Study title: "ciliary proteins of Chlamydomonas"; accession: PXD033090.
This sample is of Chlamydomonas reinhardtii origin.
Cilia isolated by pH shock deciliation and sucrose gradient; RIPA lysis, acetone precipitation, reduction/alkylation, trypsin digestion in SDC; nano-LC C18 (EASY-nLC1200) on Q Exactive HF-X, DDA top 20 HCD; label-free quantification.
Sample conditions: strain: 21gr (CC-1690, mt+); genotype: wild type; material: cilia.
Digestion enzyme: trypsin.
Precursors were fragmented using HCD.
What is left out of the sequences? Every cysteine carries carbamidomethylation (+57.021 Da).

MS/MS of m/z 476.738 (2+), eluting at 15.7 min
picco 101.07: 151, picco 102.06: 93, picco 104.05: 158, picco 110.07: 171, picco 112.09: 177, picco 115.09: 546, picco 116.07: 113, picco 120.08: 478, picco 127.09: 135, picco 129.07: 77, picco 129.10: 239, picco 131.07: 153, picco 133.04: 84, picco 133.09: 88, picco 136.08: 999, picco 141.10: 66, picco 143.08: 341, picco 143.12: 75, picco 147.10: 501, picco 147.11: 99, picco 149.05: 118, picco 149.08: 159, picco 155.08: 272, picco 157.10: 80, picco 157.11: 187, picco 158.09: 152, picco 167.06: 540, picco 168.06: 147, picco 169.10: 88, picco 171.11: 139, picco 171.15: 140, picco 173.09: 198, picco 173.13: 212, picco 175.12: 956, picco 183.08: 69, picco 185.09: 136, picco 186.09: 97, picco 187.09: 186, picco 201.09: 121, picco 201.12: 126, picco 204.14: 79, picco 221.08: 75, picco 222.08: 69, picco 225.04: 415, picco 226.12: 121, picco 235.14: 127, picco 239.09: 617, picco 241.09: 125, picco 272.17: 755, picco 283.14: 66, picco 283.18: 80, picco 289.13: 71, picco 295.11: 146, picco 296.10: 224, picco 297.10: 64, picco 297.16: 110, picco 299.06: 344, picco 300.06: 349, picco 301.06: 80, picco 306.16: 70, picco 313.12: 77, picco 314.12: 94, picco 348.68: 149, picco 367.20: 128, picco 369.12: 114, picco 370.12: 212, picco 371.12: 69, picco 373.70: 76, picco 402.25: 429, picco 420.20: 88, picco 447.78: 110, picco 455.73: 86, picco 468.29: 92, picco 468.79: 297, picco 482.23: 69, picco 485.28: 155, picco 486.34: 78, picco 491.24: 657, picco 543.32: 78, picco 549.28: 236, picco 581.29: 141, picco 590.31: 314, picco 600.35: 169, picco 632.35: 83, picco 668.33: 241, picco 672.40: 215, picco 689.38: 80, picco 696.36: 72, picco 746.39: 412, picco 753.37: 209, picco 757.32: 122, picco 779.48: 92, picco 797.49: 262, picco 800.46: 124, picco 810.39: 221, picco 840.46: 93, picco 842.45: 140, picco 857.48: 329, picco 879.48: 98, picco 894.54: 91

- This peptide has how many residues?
  Length: 10 residues.

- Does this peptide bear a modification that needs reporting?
  Yes, it carries oxidation on M6.

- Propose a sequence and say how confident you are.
  1) AAGGFM[Oxidation]GGIR (confidence 0.99)

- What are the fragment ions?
  m/z 175.12: y1
m/z 402.25: y4
m/z 549.28: y5
m/z 696.36: y6
m/z 348.68: y6++
m/z 753.37: y7
m/z 810.39: y8
m/z 143.08: b2
m/z 157.11: y1-H2O
m/z 158.09: y1-NH3
m/z 485.28: y5-CH4SO
m/z 632.35: y6-CH4SO
m/z 746.39: y8-CH4SO
m/z 115.09: a2
m/z 186.09: AGG internal
m/z 104.05: imm M
m/z 112.09: imm R-NH3
m/z 120.08: imm F

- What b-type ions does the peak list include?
  b2.

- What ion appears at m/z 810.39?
  mz=810.39; ion=y8; description=the last 8 residues (GGFMGGIR), charge 1+